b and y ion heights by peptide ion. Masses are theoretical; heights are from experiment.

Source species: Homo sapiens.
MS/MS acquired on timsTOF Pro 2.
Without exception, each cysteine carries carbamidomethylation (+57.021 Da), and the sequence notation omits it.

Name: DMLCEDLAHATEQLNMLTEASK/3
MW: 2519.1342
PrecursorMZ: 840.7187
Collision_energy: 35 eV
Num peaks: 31
234.14 38 y2
247.07 42 b2
305.18 69 y3
360.16 60 b3
434.22 25 y4
520.19 38 b4
535.27 25 y5
629.27 61 b11^2
648.36 46 y6
649.23 48 b5
693.79 39 b12^2
718.36 100 y13^2
757.82 67 b13^2
764.26 39 b6
779.40 41 y7
786.89 31 y14^2
814.36 53 b14^2
822.41 57 y15^2
871.38 31 b15^2
877.34 20 b7
878.95 39 y16^2
893.44 73 y8
936.46 39 y17^2
1000.98 63 y18^2
1006.52 20 y9
1081.00 66 y19^2
1134.58 44 y10
1137.54 60 y20^2
1263.62 21 y11
1386.57 20 b12
1514.62 40 b13

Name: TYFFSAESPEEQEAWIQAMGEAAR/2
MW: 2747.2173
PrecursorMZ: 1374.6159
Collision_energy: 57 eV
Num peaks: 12
412.19 63 b3
503.26 35 y5
634.30 53 y6
705.33 100 y7
717.32 41 b6
833.39 84 y8
846.37 82 b7
933.40 34 b8
946.48 55 y9
1132.56 64 y10
1460.70 15 y13
1545.64 40 b13

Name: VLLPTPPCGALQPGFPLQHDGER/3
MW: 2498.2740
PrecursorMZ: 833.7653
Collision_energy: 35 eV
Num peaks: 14
326.24 56 b3
361.18 15 y3
476.24 54 y8^2
549.77 74 y9^2
613.27 27 y5
626.81 100 y11^2
811.41 82 y15^2
939.95 45 y17^2
951.46 13 y8
988.48 83 y18^2
1039.00 43 y19^2
1087.53 38 y20^2
1144.07 43 y21^2
1252.61 20 y11

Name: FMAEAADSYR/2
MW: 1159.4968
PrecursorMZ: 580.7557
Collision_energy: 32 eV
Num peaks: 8
350.15 48 b3
425.21 40 y3
540.24 33 y4
611.28 32 y5
682.32 69 y6
811.36 100 y7
882.40 67 y8
1013.44 31 y9

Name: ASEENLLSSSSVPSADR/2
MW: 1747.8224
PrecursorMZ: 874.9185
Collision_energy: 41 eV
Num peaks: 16
448.22 100 y4
531.20 63 b5
545.27 77 y5
644.29 22 b6
644.34 52 y6
731.37 82 y7
757.37 24 b7
818.40 37 y8
844.40 42 b8
905.43 68 y9
992.46 42 y10
1018.47 39 b10
1105.50 23 b11
1105.55 91 y11
1218.63 53 y12
1332.68 34 y13

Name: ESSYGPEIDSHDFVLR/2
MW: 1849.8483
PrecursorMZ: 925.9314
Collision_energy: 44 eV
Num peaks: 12
534.34 68 y4
621.25 62 b6
649.37 33 y5
750.29 49 b7
786.43 28 y6
873.46 60 y7
988.48 62 y8
1101.57 100 y9
1317.52 45 b12
1327.66 58 y11
1384.69 42 y12
1464.59 14 b13